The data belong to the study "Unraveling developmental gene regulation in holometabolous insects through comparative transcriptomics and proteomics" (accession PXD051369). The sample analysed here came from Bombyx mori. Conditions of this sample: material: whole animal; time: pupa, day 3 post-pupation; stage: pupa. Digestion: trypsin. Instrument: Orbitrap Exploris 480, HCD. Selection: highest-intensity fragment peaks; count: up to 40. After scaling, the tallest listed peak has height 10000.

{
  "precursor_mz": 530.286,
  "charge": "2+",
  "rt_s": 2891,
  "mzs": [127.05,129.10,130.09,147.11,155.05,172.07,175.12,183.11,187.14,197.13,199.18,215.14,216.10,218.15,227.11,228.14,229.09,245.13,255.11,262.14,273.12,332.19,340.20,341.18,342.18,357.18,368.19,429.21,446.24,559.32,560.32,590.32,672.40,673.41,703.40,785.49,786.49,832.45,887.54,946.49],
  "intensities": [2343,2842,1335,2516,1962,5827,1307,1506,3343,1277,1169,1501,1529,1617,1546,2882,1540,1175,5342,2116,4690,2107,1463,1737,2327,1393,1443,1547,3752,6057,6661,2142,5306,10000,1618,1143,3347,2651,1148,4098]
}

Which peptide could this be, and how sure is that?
{"INELNTIDK": "99%"}

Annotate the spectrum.
129.10 is y1-H2O, 130.09 is y1-NH3, 147.11 is y1, 228.14 is b2, 262.14 is y2, 357.18 is b3, 590.32 is y5, 703.40 is y6, 832.45 is y7, 946.49 is y8

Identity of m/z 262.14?
The m/z 262.14 peak is y2, meaning the last 2 residues (DK), charge 1+.

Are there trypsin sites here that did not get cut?
No, none.

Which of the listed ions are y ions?
y1, y2, y5, y6, y7 and y8.